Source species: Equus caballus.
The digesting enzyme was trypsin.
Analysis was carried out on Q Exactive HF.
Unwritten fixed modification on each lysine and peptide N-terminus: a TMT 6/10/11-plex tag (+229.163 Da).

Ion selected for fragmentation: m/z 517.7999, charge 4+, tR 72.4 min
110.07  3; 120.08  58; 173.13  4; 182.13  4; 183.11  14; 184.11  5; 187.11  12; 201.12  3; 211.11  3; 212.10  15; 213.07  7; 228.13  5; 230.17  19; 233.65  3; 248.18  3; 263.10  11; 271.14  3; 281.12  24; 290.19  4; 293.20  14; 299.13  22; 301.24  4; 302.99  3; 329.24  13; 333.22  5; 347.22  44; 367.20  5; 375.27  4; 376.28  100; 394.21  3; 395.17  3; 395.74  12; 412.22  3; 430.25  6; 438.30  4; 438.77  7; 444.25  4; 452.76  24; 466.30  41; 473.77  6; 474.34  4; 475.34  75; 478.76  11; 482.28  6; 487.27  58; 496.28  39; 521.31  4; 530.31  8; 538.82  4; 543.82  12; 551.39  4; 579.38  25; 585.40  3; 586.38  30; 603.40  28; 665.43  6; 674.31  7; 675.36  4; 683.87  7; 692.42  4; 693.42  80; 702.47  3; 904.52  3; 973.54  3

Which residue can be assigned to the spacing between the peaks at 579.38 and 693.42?
It works out to 114.04, which fits asparagine (N) (residue mass 114.04).

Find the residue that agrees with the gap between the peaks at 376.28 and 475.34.
A gap of 99.06 fits valine (V), residue mass 99.07.

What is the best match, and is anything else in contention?
1. VHINPNSLFDVQVK [very strong, 99%]

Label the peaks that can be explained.
- y1, 376.28
- b4, 693.42
- y2, 475.34
- b7-H2O++, 487.27
- immonium F, 120.08
- b4++, 347.22
- b2, 466.30
- b7++, 496.28
- y3-NH3, 586.38
- y3, 603.40
- b3, 579.38
- internal-PNS-H2O, 281.12
- b6++, 452.76
- internal-PNS, 299.13
- whole tag, 230.17
- internal-NP, 212.10
- internal-SL-H2O, 183.11
- b1, 329.24
- b8-H2O++, 543.82
- b5++, 395.74
- internal-FD, 263.10
- b10++, 683.87
- internal-PNSLFD, 674.31
- a4, 665.43
- internal-IN, 228.13
- internal-NP-CO, 184.11
- a1, 301.24
- internal-SL-CO, 173.13
- a3, 551.39
- b10-NH3++, 675.36
- b6-NH3++, 444.25
- b3++, 290.19
- a2, 438.30
- b6, 904.52
- internal-SL, 201.12
- b2++, 233.65
- y4, 702.47
- b7-H2O, 973.54
- y3-H2O, 585.40
- immonium H, 110.07
- internal-PNSL, 412.22

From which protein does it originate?
Glycogen phosphorylase, muscle form (PYGM, P00489, Oryctolagus cuniculus), residues 556 to 569; the same sequence is also encoded elsewhere (other genes: 1).

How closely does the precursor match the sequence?
Using the theoretical m/z of 517.8043, one obtains an error of -8.6 ppm.

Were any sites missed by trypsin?
No missed sites.

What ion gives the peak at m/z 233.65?
m/z 233.65, ion b2++, the first 2 residues (VH), charge 2+.